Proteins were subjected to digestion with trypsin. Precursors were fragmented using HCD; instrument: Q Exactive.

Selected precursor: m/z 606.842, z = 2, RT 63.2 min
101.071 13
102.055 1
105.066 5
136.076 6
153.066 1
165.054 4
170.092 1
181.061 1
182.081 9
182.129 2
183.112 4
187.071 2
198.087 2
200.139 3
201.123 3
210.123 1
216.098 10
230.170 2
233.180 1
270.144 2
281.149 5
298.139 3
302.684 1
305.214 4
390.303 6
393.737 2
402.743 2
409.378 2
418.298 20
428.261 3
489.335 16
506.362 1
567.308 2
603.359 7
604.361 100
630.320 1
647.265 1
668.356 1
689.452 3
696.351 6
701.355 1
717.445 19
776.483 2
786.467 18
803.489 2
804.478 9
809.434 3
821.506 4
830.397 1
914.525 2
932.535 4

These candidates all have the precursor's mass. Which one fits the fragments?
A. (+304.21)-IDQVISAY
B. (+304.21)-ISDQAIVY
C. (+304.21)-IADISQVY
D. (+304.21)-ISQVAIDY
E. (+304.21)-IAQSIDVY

Pick C, (+304.21)-IADISQVY. Matches (b and y ions) = 2 for A, 4 for B, 8 for C, 3 for D and 5 for E.

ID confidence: 99%
Assignments: 604.361 is b3+, 418.298 is b1+, 717.445 is b4+, 786.467 is b5-H2O+, 489.335 is b2+, 101.071 is imm. Q, 216.098 is SQ internal, 182.081 is y1+, 804.478 is b5+, 390.303 is a1+, 136.076 is imm. Y, 281.149 is y2+, 305.214 is tag ion, 183.112 is IS-H2O internal, 932.535 is b6+, 201.123 is IS internal, 689.452 is a4+, 914.525 is b6-H2O+, 187.071 is AD internal, 198.087 is SQ-H2O internal, 776.483 is a5+